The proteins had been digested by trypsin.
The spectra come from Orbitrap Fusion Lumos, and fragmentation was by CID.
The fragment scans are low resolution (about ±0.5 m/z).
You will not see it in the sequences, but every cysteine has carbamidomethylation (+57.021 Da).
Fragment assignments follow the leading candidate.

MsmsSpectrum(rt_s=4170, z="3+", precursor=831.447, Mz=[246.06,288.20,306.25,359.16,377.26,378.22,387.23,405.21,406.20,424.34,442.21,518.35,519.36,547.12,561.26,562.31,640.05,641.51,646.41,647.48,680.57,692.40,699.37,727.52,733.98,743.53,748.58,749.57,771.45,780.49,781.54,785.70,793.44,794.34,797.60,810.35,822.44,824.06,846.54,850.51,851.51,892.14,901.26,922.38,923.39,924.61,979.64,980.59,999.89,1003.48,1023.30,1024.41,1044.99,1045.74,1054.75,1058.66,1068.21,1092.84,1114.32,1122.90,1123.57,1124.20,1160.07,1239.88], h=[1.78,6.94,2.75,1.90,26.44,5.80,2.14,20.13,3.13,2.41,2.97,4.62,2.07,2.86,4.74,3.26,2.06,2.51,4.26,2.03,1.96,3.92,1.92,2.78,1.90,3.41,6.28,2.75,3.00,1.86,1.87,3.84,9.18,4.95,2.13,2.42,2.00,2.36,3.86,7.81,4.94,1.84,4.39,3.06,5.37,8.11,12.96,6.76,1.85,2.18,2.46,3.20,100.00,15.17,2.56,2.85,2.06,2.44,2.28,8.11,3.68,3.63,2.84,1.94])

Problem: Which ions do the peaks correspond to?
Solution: {"b3-H2O": 288.20, "b3": 306.25, "a4": 377.26, "b4": 405.21, "b4 isotope": 406.20, "y4": 518.35, "y4 isotope": 519.36, "y6": 793.44, "y6 isotope": 794.34, "y14^2+": 824.06, "b9": 846.54, "y8": 979.64, "y8 isotope": 980.59, "y19^2+": 1044.99, "y21^2+": 1122.90}

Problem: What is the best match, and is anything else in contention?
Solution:
#1 FTGVPGSTVPIKDTIEGFQMIVR | very strong, 99%

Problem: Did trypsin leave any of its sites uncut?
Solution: 1: after K12.

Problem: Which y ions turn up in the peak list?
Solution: y4, y6, y8, y14, y19 and y21.

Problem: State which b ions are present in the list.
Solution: b3, b4 and b9.